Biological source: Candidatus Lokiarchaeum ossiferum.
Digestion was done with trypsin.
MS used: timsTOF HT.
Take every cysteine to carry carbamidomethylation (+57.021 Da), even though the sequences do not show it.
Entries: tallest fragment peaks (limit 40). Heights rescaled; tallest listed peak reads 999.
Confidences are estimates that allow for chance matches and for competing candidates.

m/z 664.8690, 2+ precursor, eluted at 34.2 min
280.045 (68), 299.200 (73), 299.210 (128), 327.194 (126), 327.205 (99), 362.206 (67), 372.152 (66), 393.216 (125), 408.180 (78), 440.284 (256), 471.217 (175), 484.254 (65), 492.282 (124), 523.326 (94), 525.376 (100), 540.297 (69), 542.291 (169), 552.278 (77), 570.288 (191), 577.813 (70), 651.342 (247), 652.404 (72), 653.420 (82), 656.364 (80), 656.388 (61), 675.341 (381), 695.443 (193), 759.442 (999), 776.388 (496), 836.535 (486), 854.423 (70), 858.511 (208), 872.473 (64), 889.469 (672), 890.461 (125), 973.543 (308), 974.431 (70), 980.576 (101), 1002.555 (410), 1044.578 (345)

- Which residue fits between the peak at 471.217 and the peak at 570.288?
  The spacing comes out at 99.071. That corresponds to valine (V), residue mass 99.068.

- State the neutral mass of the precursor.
  Evaluating 2 × (m/z − 1.00728) gives 1327.723 Da.

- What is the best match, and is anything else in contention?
  1. VGQADVPAVVVM(+15.99)K 0.99

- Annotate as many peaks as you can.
  372.152,internal GQAD
393.216,y3
471.217,b5
492.282,y4
542.291,a6
552.278,b6-H2O
570.288,b6
577.813,y11-H2O²⁺
695.443,y7-CH4SO
759.442,y7
858.511,y8
973.543,y9
980.576,y10-CH4SO
1044.578,y10

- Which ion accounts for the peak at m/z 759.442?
  The ion y7 accounts for m/z 759.442: the last 7 residues (PAVVVMK), charge 1+.

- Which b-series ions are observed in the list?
  b5 and b6.

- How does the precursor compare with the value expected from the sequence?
  m/z (calc) = 664.8658; error = +4.9 ppm.